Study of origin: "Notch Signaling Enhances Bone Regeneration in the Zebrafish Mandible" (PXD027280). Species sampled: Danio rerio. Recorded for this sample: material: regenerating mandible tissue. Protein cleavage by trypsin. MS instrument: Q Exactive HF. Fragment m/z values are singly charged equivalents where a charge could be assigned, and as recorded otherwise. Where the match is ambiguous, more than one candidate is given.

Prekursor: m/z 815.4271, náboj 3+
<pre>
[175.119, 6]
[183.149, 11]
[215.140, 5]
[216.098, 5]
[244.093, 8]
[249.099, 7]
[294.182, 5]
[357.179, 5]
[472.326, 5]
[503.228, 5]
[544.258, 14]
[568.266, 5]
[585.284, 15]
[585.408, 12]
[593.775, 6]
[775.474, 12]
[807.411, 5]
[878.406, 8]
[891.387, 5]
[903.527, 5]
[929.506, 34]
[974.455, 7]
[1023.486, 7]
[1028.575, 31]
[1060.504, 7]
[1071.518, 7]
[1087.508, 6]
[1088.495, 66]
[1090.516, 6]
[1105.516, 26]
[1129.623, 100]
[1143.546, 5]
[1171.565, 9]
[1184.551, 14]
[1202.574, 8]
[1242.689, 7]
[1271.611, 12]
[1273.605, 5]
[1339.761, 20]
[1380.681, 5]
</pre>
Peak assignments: 175.12 -> y1 +R | 472.33 -> y4 +ALL | 585.41 -> y5 +I | 929.51 -> y8 +DND | 1028.58 -> y9 +V | 1129.62 -> y10 +T | 1339.76 -> y12 +PI | 1105.52 -> b9 | 1202.57 -> b10 +P | 249.10 -> b2-NH3 | 585.28 -> b5-H2O | 974.46 -> b8-NH3 | 1087.51 -> b9-H2O | 1088.50 -> b9-NH3 | 544.26 -> b9-H2O++ | 1184.55 -> b10-H2O | 215.14 -> internal IT | 503.23 -> internal PQYN
Putative peptide: QHISHPQYNPITVDNDIALLR
Reliability: 90%
Modified residues: none
Elemental formula: C108H170N32O33
Calculated monoisotopic mass: 2443.2608 Da
Backbone bonds with an ion: 8 of 20
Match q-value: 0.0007
Protein match: Vitamin K-dependent protein C (proca, Q7T3B6)
Neutral mass: 2443.259 Da
Order not shown by the fragments: Q1-N9, D14-D16, A18-L20